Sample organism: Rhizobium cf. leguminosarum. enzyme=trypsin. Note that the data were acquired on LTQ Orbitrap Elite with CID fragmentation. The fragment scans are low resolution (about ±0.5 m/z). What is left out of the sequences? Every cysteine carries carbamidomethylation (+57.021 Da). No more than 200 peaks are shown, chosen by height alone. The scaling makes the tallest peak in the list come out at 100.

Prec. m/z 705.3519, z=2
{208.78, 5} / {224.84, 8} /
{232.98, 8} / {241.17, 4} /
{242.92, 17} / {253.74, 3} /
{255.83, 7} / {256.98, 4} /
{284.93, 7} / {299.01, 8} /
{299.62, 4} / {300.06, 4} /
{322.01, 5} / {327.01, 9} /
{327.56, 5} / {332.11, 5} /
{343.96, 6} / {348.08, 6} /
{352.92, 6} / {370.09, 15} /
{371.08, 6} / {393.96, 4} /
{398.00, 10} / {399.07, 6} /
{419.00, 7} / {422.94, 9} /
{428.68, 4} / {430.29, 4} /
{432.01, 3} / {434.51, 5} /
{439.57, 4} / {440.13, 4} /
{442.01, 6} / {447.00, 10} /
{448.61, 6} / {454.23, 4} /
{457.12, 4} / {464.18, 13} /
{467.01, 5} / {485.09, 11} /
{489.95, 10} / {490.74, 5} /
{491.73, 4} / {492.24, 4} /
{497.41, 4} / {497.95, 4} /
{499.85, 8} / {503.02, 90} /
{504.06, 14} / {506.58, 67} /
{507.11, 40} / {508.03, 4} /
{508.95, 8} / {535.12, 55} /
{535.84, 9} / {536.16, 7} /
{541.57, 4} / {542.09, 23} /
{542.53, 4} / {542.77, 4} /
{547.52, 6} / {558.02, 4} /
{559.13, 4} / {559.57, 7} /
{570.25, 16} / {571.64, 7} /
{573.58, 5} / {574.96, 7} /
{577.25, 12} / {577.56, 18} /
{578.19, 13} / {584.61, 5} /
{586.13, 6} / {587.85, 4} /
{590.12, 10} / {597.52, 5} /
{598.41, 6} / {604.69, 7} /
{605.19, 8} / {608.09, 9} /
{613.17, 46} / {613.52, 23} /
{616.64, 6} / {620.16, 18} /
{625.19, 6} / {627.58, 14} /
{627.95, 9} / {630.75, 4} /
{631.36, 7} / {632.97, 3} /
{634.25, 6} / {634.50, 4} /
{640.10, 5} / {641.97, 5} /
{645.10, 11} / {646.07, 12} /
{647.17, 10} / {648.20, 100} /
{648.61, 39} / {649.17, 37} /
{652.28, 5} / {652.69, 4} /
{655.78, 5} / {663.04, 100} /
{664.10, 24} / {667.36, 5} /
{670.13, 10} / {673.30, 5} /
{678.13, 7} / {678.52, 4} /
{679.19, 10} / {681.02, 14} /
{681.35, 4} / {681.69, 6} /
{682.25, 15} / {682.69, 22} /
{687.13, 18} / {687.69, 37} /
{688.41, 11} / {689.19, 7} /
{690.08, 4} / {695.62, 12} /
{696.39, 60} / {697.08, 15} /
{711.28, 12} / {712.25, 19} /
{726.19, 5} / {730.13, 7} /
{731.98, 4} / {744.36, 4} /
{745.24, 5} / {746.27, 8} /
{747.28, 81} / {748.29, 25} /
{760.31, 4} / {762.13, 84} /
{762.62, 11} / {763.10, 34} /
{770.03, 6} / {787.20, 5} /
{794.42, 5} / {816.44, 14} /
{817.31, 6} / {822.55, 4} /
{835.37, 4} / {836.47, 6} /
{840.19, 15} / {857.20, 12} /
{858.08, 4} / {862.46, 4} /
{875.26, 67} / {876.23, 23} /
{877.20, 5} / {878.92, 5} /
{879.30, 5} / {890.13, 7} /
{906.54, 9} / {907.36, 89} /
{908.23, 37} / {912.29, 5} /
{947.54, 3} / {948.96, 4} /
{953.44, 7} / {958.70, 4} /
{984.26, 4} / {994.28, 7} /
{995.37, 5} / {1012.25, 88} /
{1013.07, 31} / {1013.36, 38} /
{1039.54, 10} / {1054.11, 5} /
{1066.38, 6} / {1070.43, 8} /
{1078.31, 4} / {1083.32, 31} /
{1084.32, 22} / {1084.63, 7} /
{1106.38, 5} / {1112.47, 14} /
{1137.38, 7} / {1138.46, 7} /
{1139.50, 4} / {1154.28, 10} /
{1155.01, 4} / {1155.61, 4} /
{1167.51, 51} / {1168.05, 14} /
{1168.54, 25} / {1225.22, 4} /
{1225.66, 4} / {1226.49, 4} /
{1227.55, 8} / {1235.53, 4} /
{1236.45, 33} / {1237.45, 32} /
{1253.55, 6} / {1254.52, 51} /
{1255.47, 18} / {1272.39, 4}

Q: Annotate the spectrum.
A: 242.92 [y(2)]; 299.01 [a(4)]; 327.01 [b(4)]; 370.09 [a(5)]; 398.00 [b(5)]; 485.09 [y(4)-H2O]; 503.02 [y(4)]; 504.06 [y(4) iso1]; 506.58 [y(8)++]; 535.12 [b(6)]; 542.09 [y(9)++]; 613.17 [y(11)++]; 645.10 [y(5)-H2O]; 648.20 [b(7)]; 648.61 [y(12)++]; 663.04 [y(5)]; 664.10 [y(5) iso1]; 696.39 [p-H2O++]; 747.28 [b(8)]; 748.29 [b(8) iso1]; 762.13 [y(6)]; 857.20 [y(7)-H2O]; 858.08 [y(7)-H2O iso1]; 875.26 [y(7)]; 876.23 [y(7) iso1]; 907.36 [b(9)]; 908.23 [b(9) iso1]; 994.28 [y(8)-H2O]; 995.37 [y(8)-H2O iso1]; 1012.25 [y(8)]; 1013.07 [y(8) iso1]; 1083.32 [y(9)]; 1084.32 [y(9) iso1]; 1154.28 [y(10)]; 1167.51 [b(11)]; 1236.45 [b(12)-H2O]; 1237.45 [b(12)-H2O iso1]; 1254.52 [b(12)]; 1255.47 [b(12) iso1]

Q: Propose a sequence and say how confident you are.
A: LAAAAHIVCPYSH
Assignment confidence: 99%
Next best: none in contention

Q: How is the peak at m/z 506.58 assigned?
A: At m/z 506.58 the ion is y(8)++, which denotes the last 8 residues (HIVCPYSH), charge 2+.

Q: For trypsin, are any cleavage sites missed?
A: No missed cleavages.

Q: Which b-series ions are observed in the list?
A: b4, b5, b6, b7, b8, b9, b11 and b12.